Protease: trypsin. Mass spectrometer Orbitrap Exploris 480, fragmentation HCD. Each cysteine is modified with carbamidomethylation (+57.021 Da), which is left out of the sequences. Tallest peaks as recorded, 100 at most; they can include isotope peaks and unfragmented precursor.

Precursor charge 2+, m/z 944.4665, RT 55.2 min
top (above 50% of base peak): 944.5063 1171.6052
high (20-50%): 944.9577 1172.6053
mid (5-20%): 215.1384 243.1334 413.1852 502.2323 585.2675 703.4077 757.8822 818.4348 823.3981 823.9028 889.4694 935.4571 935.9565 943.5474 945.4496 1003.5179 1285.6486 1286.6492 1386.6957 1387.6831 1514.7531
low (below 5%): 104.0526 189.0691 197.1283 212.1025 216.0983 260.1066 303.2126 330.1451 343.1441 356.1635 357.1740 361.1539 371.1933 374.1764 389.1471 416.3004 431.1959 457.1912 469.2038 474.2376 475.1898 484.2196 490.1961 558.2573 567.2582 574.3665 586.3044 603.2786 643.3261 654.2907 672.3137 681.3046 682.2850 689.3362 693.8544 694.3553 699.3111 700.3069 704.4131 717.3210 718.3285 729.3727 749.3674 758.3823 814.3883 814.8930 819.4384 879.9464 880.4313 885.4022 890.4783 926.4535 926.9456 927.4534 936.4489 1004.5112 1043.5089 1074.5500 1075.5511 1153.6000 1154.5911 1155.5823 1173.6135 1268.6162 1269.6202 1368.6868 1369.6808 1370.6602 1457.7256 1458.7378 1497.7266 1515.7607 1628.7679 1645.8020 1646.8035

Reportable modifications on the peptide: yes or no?
Modifications to report: none.

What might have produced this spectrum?
EIMGATNPANADEGTIRK
Certainty: almost certain

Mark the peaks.
Imm-M at 104.05; internal MG at 189.07; internal NP at 212.10; a2 at 215.14; internal TN at 216.10; b2 at 243.13; internal MGA at 260.11; y2 at 303.21; b3-H2O at 356.16; internal MGAT at 361.15; b3 at 374.18; b4-H2O at 413.19; y3 at 416.30; b4 at 431.20; internal PANAD at 469.20; a5 at 474.24; b5-H2O at 484.22; b5 at 502.23; y5 at 574.37; b6-H2O at 585.27; y11++ at 586.30; b6 at 603.28; y12++ at 643.33; y13++ at 693.85; y13++ isotope at 694.36; b7-H2O at 699.31; y6 at 703.41; y6 isotope at 704.41; b7 at 717.32; b7 isotope at 718.33; y14++ at 729.37; y15-NH3++ at 749.37; y15++ at 757.88; y15++ isotope at 758.38; b8 at 814.39; y7 at 818.43; y7 isotope at 819.44; y16++ at 823.40; y16++ isotope at 823.90; y17++ at 879.95; b9 at 885.40; y8 at 889.47; y8 isotope at 890.48; precursor-H2O++ at 935.46; precursor-H2O++ isotope at 935.96; y9 at 1003.52; y10 at 1074.55; y10 isotope at 1075.55; y11-H2O at 1153.60; y11-NH3 at 1154.59; y11 at 1171.61; y11 isotope at 1172.61; y11 2nd isotope at 1173.61; y12-NH3 at 1268.62; y12-NH3 isotope at 1269.62; y12 at 1285.65; y12 isotope at 1286.65; y13-H2O at 1368.69; y13-NH3 at 1369.68; y13 at 1386.70; y14 at 1457.73; y14 isotope at 1458.74; y15-NH3 at 1497.73; y15 at 1514.75; y15 isotope at 1515.76; y16-NH3 at 1628.77; y16 at 1645.80; y16 isotope at 1646.80

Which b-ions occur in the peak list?
b2, b3, b4, b5, b6, b7, b8 and b9.

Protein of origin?
Nucleoside diphosphate kinase (ndk, Q1MIY5, Rhizobium johnstonii), residues 88 to 105 (shared; other genes: 1).

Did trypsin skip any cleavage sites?
Missed cleavages: 1; C-terminal to R17.

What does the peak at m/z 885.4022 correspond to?
Identity of m/z 885.4022: b9 - the first 9 residues (EIMGATNPA), charge 1+.